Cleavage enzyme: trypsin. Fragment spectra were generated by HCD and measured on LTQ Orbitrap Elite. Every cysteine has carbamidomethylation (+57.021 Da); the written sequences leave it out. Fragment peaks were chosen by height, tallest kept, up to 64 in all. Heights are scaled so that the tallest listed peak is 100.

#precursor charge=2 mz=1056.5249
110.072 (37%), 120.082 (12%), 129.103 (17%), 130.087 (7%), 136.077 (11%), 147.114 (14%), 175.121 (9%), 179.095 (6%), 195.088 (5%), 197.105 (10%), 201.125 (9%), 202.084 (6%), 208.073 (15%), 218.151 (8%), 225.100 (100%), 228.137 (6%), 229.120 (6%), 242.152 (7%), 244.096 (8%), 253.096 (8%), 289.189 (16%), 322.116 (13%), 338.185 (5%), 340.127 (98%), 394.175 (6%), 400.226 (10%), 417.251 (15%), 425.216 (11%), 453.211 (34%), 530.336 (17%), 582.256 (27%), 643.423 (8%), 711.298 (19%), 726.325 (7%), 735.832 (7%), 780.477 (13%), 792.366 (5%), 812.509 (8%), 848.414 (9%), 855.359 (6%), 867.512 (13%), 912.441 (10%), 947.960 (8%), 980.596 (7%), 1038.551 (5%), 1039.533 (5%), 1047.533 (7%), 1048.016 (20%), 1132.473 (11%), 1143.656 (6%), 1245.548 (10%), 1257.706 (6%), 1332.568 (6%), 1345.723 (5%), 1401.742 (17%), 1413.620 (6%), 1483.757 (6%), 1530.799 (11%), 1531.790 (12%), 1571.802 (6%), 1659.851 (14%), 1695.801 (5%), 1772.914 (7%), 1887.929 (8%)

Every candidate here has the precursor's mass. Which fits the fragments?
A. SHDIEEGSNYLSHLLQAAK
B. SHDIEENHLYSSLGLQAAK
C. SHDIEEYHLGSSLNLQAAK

Answer: A
Count the b and y ions that match: 29 for A, 19 for B and 19 for C.

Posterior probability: 99%
Interpreted peaks: y1+ at 147.114, y2+ at 218.151, y3+ at 289.189, y4+ at 417.251, y5+ at 530.336, y6+ at 643.423, y7+ at 780.477, y8+ at 867.512, y9+ at 980.596, y10+ at 1143.656, y11+ at 1257.706, y13+ at 1401.742, y14+ at 1530.799, y15+ at 1659.851, y16+ at 1772.914, y17+ at 1887.929, b2+ at 225.100, b3+ at 340.127, b4+ at 453.211, b5+ at 582.256, b6+ at 711.298, b8+ at 855.359, b10+ at 1132.473, b11+ at 1245.548, b12+ at 1332.568, b15+ at 1695.801, b15++ at 848.414, b16++ at 912.441, b17++ at 947.960, y1-H2O+ at 129.103, y1-NH3+ at 130.087, y2-NH3+ at 201.125, y4-NH3+ at 400.226, b3-H2O+ at 322.116, b13-H2O++ at 726.325, a2+ at 197.105, a4+ at 425.216, precursor-H2O++ at 1047.533, precursor-NH3++ at 1048.016, internal-SN at 202.084, internal-DI at 229.120, internal-LQ at 242.152, internal-HD at 253.096, internal-LSH at 338.185, H immonium at 110.072, Y immonium at 136.077, y14+ iso1 at 1531.790